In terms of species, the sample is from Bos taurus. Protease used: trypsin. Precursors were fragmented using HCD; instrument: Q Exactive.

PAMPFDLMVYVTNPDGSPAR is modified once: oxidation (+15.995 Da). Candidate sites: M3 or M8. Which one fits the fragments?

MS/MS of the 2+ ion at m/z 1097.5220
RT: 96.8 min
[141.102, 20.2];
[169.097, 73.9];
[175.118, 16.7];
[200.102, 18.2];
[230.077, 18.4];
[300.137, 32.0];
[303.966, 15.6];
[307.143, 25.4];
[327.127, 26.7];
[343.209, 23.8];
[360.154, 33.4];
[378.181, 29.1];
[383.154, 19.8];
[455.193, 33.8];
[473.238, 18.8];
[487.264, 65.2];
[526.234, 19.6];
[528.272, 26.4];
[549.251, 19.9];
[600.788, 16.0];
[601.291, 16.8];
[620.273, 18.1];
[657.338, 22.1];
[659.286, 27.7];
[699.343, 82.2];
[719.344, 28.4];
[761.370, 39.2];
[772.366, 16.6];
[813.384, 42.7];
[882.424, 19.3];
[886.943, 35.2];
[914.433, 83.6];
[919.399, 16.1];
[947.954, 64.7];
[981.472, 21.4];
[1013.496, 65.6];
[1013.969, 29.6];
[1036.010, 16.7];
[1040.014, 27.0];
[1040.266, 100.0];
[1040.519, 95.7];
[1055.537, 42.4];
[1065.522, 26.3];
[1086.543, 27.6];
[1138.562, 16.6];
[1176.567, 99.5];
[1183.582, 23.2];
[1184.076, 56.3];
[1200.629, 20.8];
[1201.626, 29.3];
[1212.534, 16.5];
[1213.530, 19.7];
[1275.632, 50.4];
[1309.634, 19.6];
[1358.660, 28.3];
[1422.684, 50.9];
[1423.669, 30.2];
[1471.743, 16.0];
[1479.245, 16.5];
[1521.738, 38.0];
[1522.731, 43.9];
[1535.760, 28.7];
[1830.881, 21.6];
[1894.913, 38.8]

Agreement with y17++ at 947.954, y13 at 1422.684 and y17 at 1894.913 is found for M8 but not for M3. The position is M8, as in PAMPFDLM(ox)VYVTNPDGSPAR.

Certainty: high, 99%
Labelled peaks: 141.10 a2; 169.10 b2; 175.12 y1; 300.14 b3; 343.21 y3; 360.15 int. PFD; 473.24 int. PFDL; 487.26 y5; 620.27 int. PFDLM(ox); 659.29 b6; 699.34 y7; 719.34 int. PFDLM(ox)V; 772.37 b7; 813.38 y8; 914.43 y9; 919.40 b8; 947.95 y17++; 1013.50 y10; 1065.52 prec-CH4SO++; 1176.57 y11; 1275.63 y12; 1422.68 y13; 1535.76 y14; 1894.91 y17